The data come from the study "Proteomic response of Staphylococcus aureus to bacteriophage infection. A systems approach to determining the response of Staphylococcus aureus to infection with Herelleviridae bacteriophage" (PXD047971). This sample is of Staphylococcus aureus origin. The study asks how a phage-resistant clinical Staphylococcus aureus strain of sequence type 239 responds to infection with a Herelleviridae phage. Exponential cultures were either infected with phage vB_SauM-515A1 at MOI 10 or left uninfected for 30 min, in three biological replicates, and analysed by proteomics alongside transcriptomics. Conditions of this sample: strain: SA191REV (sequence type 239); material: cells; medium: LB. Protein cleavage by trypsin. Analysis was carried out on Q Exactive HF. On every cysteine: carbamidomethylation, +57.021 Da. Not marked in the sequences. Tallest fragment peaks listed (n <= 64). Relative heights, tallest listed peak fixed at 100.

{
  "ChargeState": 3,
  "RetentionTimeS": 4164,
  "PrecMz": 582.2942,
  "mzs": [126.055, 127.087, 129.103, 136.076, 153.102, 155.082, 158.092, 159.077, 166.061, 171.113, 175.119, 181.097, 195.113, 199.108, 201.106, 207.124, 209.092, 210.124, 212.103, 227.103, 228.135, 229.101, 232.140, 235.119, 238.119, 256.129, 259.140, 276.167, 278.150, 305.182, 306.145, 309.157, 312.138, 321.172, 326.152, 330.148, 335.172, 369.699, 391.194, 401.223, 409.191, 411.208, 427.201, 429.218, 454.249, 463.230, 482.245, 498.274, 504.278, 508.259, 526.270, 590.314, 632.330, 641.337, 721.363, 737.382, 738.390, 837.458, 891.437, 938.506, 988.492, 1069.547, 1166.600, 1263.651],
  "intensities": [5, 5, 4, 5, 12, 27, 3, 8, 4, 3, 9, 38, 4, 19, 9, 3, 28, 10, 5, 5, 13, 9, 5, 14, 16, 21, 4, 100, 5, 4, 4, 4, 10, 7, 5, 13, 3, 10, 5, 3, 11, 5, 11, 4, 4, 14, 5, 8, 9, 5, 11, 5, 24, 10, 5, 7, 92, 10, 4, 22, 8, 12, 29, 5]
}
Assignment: EPPGTPPMTVPHLDTR
Conf.: firm
Modifications: none | Calculated monoisotopic mass: 1743.8614 Da | Matched intensity: 76% | Backbone bonds with an ion: 12 of 15 | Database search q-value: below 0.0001 | Organism: Staphylococcus aureus | Measured neutral mass: 1743.861 Da
Peaks accounted for:
* 175.119 = y1
* 276.167 = y2
* 391.194 = y3
* 504.278 = y4
* 641.337 = y5
* 321.172 = y5++
* 738.390 = y6
* 369.699 = y6++
* 837.458 = y7
* 938.506 = y8
* 1069.547 = y9
* 1166.600 = y10
* 1263.651 = y11
* 632.330 = y11++
* 227.103 = b2
* 158.092 = y1-NH3
* 259.140 = y2-NH3
* 721.363 = y6-NH3
* 526.270 = y9-H2O++
* 209.092 = b2-H2O
* 306.145 = b3-H2O
* 199.108 = a2
* 127.087 = int PG-CO
* 155.082 = int PG
* 159.077 = int GT
* 195.113 = int PP
* 201.106 = int PM-CO
* 207.124 = int PH-CO
* 229.101 = int PM
* 235.119 = int PH
* 238.119 = int PGT-H2O
* 256.129 = int PGT
* 312.138 = int PMT-H2O
* 326.152 = int PPM
* 330.148 = int PMT
* 427.201 = int TPPM
* 429.218 = int PMTV
* 463.230 = int PHLD